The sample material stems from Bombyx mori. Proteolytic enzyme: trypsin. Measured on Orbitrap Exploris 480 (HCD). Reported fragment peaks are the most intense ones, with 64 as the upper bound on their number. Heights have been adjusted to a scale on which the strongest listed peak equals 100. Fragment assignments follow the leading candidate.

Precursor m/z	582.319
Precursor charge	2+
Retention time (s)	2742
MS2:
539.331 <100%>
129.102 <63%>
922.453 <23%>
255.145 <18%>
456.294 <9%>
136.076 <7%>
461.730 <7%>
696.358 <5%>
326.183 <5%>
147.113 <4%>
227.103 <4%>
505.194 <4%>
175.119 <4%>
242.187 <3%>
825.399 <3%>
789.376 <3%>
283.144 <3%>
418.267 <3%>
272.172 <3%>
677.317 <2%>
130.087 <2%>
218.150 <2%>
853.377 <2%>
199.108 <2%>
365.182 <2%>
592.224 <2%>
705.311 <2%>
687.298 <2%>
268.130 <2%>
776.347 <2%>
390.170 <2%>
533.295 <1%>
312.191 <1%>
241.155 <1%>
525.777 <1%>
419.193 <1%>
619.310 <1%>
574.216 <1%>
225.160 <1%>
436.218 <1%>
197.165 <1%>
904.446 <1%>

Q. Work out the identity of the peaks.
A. [(147.113, "y1"), (218.150, "y2"), (418.267, "y4"), (533.295, "y5"), (696.358, "y6"), (825.399, "y7"), (922.453, "y8"), (461.730, "y8++"), (525.777, "y9++"), (242.187, "b2"), (129.102, "y1-H2O"), (130.087, "y1-NH3"), (904.446, "y8-H2O"), (225.160, "b2-NH3"), (505.194, "int(PEYD)"), (592.224, "int(PEYDS)"), (705.311, "int(PEYDSL)"), (136.076, "imm. Y")]

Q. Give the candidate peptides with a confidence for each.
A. LKPEYDSLAK (confidence 99%)

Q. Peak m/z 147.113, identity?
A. m/z 147.113, ion y1, the last residue (K), charge 1+.

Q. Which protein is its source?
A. Obg-like ATPase 1 (732871, Q1HQC4), residues 178 to 187 (shared; other genes: 1).

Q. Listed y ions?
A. y1, y2, y4, y5, y6, y7, y8 and y9.

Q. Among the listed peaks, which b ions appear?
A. b2.